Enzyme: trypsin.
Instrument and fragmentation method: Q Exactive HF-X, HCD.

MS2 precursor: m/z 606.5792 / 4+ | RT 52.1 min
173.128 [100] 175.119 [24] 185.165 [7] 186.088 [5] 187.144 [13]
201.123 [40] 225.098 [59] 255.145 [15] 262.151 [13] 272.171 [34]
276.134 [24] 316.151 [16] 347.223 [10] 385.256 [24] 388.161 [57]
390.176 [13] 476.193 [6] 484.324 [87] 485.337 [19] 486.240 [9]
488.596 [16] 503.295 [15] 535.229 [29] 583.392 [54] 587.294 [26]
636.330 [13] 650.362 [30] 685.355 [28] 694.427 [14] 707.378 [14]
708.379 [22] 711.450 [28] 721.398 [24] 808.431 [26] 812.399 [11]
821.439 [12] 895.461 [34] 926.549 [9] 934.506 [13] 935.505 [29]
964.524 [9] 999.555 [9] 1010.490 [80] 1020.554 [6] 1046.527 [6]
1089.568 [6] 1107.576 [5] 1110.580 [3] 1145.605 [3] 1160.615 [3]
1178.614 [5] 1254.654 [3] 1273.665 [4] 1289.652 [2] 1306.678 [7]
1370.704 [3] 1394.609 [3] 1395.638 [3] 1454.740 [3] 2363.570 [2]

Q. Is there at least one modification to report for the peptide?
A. No reportable modification.

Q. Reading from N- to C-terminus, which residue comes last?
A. Arginine (R).

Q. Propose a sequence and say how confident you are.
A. SHYFPGSLRQPVQGSAQVVIPR - 99%

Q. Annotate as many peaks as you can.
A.
175.119 → y1
186.088 → int. QG
225.098 → b2
255.145 → y2-NH3
272.171 → y2
385.256 → y3
388.161 → b3
484.324 → y4
535.229 → b4
583.392 → y5
587.294 → b10++
685.355 → b12++
694.427 → y6-NH3
711.450 → y6
812.399 → b15-H2O++
926.549 → y9
Another precursor seems to contribute: SLDSSAFQISR/2 at m/z 605.81, with b2 201.123, y2 262.151, b3 316.151, y4 503.295, y5 650.362, y6 721.398, y7 808.431, y8 895.461, y9 1010.490